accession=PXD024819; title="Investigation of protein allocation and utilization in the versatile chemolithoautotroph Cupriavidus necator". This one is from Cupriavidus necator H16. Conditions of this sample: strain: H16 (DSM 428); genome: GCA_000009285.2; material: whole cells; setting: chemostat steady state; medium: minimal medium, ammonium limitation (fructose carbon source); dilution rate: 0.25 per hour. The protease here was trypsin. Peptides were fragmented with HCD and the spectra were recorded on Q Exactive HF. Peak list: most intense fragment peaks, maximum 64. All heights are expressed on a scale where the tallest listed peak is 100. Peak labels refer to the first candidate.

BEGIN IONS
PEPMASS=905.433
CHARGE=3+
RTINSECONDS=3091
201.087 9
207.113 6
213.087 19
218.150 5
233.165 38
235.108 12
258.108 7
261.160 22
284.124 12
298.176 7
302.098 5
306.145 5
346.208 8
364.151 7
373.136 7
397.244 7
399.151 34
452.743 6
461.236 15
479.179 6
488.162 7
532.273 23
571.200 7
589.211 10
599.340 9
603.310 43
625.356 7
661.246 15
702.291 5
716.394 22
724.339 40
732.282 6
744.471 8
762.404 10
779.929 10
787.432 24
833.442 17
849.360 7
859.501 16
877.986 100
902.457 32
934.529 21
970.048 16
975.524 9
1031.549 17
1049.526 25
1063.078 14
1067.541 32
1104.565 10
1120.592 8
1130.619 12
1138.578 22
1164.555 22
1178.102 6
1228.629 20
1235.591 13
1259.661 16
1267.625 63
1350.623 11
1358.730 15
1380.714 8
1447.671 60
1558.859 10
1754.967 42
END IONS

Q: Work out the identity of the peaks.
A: 1267.625 b11, 1447.671 y14, 603.310 y6, 724.339 y14++, 399.151 PDAD internal, 902.457 y9, 1067.541 b9, 1049.526 y10, 787.432 y8, 532.273 y5, 716.394 y7, 1164.555 y11, 1138.578 b10, 213.087 PD internal, 833.442 b7, 661.246 PDADFD internal, 461.236 y4, 1235.591 y12, 235.108 YA internal, 284.124 PDA internal, 1350.623 y13, 762.404 b6, 201.087 AE internal, 599.340 b5, 346.208 y3, 258.108 AAD internal, 364.151 YAE internal, 452.743 b8++, 207.113 YA-CO internal, 302.098 DAD internal, 306.145 YAA internal, 218.150 y2

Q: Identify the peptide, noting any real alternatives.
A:
  KLDEIYAAYAEPDADFDALAADQAK - confident, 99%

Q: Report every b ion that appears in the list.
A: b5, b6, b7, b8, b9, b10 and b11.